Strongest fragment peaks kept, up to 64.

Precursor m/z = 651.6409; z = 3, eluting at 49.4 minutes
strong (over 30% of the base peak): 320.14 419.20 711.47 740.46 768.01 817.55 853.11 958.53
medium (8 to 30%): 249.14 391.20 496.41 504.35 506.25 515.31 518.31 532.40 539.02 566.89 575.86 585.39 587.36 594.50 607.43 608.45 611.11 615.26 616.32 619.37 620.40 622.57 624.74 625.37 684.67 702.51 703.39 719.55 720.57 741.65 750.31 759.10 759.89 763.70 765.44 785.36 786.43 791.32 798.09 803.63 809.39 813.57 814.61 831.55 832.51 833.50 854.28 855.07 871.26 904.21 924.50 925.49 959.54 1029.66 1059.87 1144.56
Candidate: [Gln->pyro-Glu]-QHAVINYDASMDEHLVK
Match probability: 99%
Modified residues: cyclisation to pyroglutamate on the N-terminus
Mass error: -4.6 ppm
Share of listed intensity explained: 51%
Bonds covered: 12 of 16
Labelled peaks: 249.14 (b_2), 320.14 (b_3), 419.20 (b_4), 496.41 (y_4), 504.35 (a_5), 515.31 (y_9^2 or b_5-17), 607.43 (b_11^2 or y_5-18), 625.37 (y_5), 711.47 (y_12^2), 740.46 (y_6), 741.65 (y_6+i), 768.01 (y_13^2), 798.09 (b_14^2), 809.39 (b_7), 817.55 (y_14^2), 853.11 (y_15^2), 904.21 (b_16^2), 924.50 (b_8), 925.49 (b_8+i), 958.53 (y_8), 959.54 (y_8+i), 1029.66 (y_9), 1144.56 (y_10)

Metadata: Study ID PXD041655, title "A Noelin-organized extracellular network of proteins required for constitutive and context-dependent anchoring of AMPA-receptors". The study covers Mus musculus and Rattus norvegicus. Sample details: method: Orbitrap Elite, nanoLC-MS/MS, CID top-10, positive; genotype: wild type; treatment: affinity purification with anti-GluA1-4 antibody mix. The peptides come from proteins digested with trypsin. Fragmentation mode: CID. Expect fragment mass errors of up to 0.5 m/z.